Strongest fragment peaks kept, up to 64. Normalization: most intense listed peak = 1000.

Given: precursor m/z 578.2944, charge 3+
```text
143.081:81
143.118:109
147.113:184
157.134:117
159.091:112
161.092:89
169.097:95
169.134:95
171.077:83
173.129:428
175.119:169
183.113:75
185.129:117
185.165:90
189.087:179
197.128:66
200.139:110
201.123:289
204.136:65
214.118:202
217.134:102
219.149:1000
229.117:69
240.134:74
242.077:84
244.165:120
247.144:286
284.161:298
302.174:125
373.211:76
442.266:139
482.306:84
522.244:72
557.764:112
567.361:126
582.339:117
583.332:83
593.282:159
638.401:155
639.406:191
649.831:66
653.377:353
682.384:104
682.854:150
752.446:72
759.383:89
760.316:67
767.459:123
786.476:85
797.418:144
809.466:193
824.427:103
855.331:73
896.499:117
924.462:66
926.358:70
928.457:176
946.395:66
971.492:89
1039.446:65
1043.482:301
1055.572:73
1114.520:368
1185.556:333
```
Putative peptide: FVTSLAADMDDH[Carbamidomethyl]ILK
How sure: 0.65
Other contenders: FVTSLAADMDDHILK[Carbamidomethyl] (prob. 0.10); something unlisted (prob. 0.25)
The site of the modification is ambiguous.
Neutral mass: 1731.861 Da
Peak identities, assuming the first: y1 at 147.113, a2 at 219.149, b2 at 247.144, internal-TSLA at 373.211, y8^2 at 522.244, y9^2 at 557.764, y4 at 567.361, y10^2 at 593.282, y11^2 at 649.831, y5 at 682.384, y6 at 797.418, y7 at 928.457, y8 at 1043.482, y9 at 1114.520, y10 at 1185.556

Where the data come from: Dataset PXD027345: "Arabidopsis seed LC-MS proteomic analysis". Taxon: Arabidopsis thaliana. The study follows total protein levels in Arabidopsis seeds at five physiological stages of germination: dry seed and 6, 26, 48 and 72 hours after imbibition, each in three biological replicates. The proteome was compared with total and polysome-associated mRNA from the same extracts to test whether changes in polysome association precede changes in protein abundance. Digestion of the proteins employed trypsin. Setup: Q Exactive HF, HCD.